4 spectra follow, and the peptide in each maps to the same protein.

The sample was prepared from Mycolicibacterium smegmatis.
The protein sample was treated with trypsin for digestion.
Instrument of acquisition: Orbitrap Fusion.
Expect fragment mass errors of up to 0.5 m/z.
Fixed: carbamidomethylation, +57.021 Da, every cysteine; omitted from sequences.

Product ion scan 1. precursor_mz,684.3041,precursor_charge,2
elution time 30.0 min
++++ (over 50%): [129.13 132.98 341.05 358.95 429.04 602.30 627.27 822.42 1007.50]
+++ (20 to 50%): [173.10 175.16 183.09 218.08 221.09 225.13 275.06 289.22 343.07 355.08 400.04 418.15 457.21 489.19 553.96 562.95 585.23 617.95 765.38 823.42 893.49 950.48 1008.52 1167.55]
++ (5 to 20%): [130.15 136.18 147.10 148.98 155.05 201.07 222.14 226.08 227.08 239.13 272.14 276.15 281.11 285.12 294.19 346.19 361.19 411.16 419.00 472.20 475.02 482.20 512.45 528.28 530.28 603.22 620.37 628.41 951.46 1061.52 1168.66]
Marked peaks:
175.16 → y1 +R
289.22 → y2 +N
489.19 → y4 +AE
602.30 → y5 +L
765.38 → y6 +Y
822.42 → y7 +G
893.49 → y8 +A
950.48 → y9 +G
1007.50 → y10 +G
1167.55 → y11 +C
201.07 → b2 +EA
361.19 → b3 +C
272.14 → y2-17
472.20 → y4-17
183.09 → b2-18
343.07 → b3-18
457.21 → b5-18
528.28 → b6-18
585.23 → b7-18
1061.52 → b11-18
173.10 → a2
418.15 → b4 or y3
136.18 → Imm-Y
823.42 → y7 M+1
951.46 → y9 M+1
1008.52 → y10 M+1
1168.66 → y11 M+1
Best hit: EACGGAGYLAENR
Chance of being right: 0.99
Alternative assignments: none

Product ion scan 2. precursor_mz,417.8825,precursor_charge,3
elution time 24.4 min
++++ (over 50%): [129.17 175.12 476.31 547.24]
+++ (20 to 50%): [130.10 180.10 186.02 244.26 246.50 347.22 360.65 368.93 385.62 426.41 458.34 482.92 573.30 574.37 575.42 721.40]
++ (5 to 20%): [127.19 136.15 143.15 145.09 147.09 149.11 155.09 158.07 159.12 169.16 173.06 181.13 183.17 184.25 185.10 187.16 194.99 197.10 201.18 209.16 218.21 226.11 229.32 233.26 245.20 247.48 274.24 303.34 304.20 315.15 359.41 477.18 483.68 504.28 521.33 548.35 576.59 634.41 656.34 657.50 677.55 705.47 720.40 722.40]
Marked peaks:
175.12 → y1 +R
347.22 → y3 +TA
476.31 → y4 +E
547.24 → y5 +A
244.26 → b2 +KD
634.41 → b6
705.47 → b7 +A
677.55 → a7
136.15 → Imm-Y
477.18 → y4 M+1
548.35 → y5 M+1
Best hit: KDYIGGAAETAR
Chance of being right: 0.99
Alternative assignments: none

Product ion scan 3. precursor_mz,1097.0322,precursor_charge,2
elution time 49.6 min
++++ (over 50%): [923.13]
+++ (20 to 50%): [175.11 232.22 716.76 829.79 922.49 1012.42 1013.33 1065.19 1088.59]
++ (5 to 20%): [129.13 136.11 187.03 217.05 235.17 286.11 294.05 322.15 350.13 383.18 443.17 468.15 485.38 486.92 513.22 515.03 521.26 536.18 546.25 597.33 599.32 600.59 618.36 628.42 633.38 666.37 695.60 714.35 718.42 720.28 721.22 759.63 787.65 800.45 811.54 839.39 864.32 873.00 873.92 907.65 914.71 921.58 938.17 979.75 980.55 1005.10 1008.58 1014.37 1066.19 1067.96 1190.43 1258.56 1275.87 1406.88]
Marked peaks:
175.11 → y1 +R
485.38 → y4 +PGR
599.32 → y5 +N
716.76 → y13^2
873.00 → y16^2 +SPE
922.49 → y17^2 +V
235.17 → b2 +YA
350.13 → b3 +D
536.18 → b5 +VS
633.38 → b6 +P
921.58 → y8-17
1008.58 → y9-17
1258.56 → y11-17
217.05 → b2-18
322.15 → a3
Best hit: YADVSPEGVYSSPIENPGRR
Chance of being right: 0.99
Alternative assignments: none

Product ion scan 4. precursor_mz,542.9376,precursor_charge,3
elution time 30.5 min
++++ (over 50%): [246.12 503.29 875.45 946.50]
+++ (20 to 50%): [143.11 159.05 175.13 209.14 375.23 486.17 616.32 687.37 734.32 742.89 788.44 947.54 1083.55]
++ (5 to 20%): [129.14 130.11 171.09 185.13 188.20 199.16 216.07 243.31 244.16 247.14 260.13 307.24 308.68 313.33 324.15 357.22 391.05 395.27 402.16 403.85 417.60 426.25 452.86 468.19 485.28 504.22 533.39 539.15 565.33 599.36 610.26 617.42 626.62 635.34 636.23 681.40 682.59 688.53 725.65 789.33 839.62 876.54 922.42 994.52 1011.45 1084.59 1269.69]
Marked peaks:
175.13 → y1 +R
246.12 → y2 +A
375.23 → y3 +E
188.20 → y3^2
503.29 → y4 +Q
616.32 → y5 +I
308.68 → y5^2
687.37 → y6 +A
788.44 → y7 +T
875.45 → y8 +S
946.50 → y9 +A
1083.55 → y10 +H
1269.69 → y11 +W
635.34 → y11^2
742.89 → y13^2 +NT
143.11 → b2 +AA
129.14 → b3^2 +N
681.40 → b6 +TWH
1011.45 → b10
357.22 → y3-18
485.28 → y4-18
486.17 → y4-17
599.36 → y5-17
533.39 → y10-18^2
922.42 → b9-18
994.52 → b10-17
159.05 → Imm-W
504.22 → y4 M+1
617.42 → y5 M+1
682.59 → b6 M+1
688.53 → y6 M+1
789.33 → y7 M+1
876.54 → y8 M+1
947.54 → y9 M+1
1084.59 → y10 M+1
Best hit: AANTWHASTAIQEAR
Chance of being right: 0.99
Alternative assignments: none

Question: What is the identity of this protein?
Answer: acyl-CoA oxidase (MSMEG_4474, A0R0Q9).

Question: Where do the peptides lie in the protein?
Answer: KDYIGGAAETAR (169-180), YADVSPEGVYSSPIENPGRR (251-270), AANTWHASTAIQEAR (378-392), EACGGAGYLAENR (393-405).

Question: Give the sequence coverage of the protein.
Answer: covered=60; length=640 residues; coverage=9%